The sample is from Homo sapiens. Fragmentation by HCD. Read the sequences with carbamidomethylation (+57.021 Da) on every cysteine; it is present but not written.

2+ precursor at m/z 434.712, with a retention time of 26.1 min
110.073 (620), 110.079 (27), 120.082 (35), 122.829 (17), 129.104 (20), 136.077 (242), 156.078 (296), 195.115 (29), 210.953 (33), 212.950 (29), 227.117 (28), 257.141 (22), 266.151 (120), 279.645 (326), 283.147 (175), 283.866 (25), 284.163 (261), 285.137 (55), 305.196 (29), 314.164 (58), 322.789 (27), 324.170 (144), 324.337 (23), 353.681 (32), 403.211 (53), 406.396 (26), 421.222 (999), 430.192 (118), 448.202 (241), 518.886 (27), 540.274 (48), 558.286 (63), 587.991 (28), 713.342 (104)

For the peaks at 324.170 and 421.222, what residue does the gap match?
Gap: 97.052 | Match: proline (P) | Residue mass: 97.053

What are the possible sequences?
#1 YFHPPAH	almost certain, 99%

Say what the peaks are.
y4 (421.222); imm(H) (110.073); y5 2+ (279.645); y1 (156.078); imm(Y) (136.077); b3 (448.202); a2 (283.147); y3 (324.170); PPA internal (266.151); b3-H2O (430.192); b6 (713.342); y5 (558.286); FH internal (285.137); y4-H2O (403.211); imm(F) (120.082); PP internal (195.115); y2 (227.117); FH-CO internal (257.141)

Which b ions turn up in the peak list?
b3 and b6.